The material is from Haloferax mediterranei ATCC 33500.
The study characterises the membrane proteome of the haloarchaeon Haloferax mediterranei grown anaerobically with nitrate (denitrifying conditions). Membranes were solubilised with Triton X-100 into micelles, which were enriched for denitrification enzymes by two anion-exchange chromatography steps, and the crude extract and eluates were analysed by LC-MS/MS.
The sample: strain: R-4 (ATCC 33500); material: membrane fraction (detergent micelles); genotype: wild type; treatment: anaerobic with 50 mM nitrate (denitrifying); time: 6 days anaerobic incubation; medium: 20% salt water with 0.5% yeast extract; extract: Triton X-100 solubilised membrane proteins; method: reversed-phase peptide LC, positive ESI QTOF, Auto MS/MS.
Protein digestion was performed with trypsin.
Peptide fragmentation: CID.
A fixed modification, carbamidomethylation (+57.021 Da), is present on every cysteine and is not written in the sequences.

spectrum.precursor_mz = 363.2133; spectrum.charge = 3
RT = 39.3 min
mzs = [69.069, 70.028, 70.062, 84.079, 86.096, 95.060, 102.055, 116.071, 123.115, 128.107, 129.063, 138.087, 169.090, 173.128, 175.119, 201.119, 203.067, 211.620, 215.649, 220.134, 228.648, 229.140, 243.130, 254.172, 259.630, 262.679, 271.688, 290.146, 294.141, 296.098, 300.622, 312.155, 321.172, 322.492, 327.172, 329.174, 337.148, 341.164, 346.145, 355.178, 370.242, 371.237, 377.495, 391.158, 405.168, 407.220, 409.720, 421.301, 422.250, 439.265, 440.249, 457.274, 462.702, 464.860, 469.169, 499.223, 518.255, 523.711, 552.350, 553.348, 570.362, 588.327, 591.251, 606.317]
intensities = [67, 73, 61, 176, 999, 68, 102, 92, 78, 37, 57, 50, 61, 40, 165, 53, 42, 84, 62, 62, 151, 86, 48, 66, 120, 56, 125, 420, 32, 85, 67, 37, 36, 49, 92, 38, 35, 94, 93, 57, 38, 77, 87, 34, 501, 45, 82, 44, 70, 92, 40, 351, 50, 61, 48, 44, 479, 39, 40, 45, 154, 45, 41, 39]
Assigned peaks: 175.119 -> y1, 290.146 -> y2, 405.168 -> y3, 518.255 -> y4, 259.630 -> y4^2, 370.242 -> b3, 457.274 -> b4, 229.140 -> b4^2, 570.362 -> b5, 439.265 -> b4-H2O, 440.249 -> b4-NH3, 220.134 -> b4-H2O^2, 552.350 -> b5-H2O, 84.079 -> imm. K-NH3, 86.096 -> imm. L/I
Rank 1: KLQSILDDR (90%)
Mods: none
Monoisotopic mass: 1086.6033 Da
Bond coverage: 6 of 8
Species: Haloferax mediterranei
Order not shown by the fragments: K1-Q3